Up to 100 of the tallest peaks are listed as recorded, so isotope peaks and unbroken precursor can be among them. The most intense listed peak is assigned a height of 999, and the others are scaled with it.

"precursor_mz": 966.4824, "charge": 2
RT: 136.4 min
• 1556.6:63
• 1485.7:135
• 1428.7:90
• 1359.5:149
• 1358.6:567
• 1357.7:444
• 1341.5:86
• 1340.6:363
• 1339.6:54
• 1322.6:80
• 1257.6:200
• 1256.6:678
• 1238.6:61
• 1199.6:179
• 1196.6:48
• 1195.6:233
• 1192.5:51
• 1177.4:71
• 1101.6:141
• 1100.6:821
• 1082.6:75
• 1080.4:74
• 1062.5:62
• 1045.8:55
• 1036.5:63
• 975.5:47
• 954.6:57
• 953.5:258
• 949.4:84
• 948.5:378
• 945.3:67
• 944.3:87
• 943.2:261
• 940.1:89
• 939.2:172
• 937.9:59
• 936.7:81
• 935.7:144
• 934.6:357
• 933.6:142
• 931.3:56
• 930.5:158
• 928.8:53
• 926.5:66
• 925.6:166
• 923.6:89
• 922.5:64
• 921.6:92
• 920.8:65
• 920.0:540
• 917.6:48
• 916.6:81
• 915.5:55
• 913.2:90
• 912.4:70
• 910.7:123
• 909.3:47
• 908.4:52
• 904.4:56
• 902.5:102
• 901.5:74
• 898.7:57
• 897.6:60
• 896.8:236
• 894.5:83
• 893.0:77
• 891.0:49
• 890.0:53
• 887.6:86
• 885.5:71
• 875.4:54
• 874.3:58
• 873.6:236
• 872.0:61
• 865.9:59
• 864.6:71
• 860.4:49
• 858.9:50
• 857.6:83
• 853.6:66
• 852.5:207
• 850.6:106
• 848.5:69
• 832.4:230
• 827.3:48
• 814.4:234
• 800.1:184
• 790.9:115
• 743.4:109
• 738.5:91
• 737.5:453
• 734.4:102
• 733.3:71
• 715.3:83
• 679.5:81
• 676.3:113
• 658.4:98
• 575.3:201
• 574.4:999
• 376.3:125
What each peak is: y(1) (376.3), y(3) (574.4), y(4) (737.5), y(5) (852.5), y(6) (953.5), y(7) (1100.6), y(8) (1199.6), y(9) (1256.6), y(10) (1357.7), y(10)++ (679.5), y(11) (1428.7), y(12) (1485.7), y(12)++ (743.4), y(13)++ (800.1), y(14)++ (857.6), b(6) (575.3), b(7) (676.3), b(8) (733.3), b(9) (832.4), b(11) (1080.4), b(12) (1195.6), b(13) (1358.6), b(15) (1556.6), y(7)-H2O (1082.6), y(9)-H2O (1238.6), y(10)-H2O (1339.6), b(7)-H2O (658.4), b(9)-H2O (814.4), b(11)-H2O (1062.5), b(13)-H2O (1340.6), b(8)-H2O or y(11)++ (715.3), y(4) M+1 (738.5), y(5) M+1 (853.6), y(6) M+1 (954.6), y(7) M+1 (1101.6), b(12) M+1 (1196.6), y(9) M+1 (1257.6), b(13)-H2O M+1 (1341.5), b(13) M+1 (1359.5)
Possible sequences:
1) AFDLGATGVM(+15.99)TDYPTK(+229.16): 0.99
Mods: oxidation on M10 and a TMT 6/10/11-plex tag on K16
Calculated monoisotopic mass: 1930.9549 Da
Error: -2.4 ppm
Explained intensity: 57%
Backbone bonds with an ion: 13 of 15
Observed mass: 1930.950 Da

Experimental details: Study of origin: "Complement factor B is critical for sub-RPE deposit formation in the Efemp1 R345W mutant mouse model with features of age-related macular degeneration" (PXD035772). Taxonomy: Mus musculus. Proteolysis was carried out with trypsin. The measurements used Orbitrap Fusion Lumos as the mass spectrometer and CID for fragmentation. Low-resolution MS/MS; allow 0.5 m/z on fragment masses.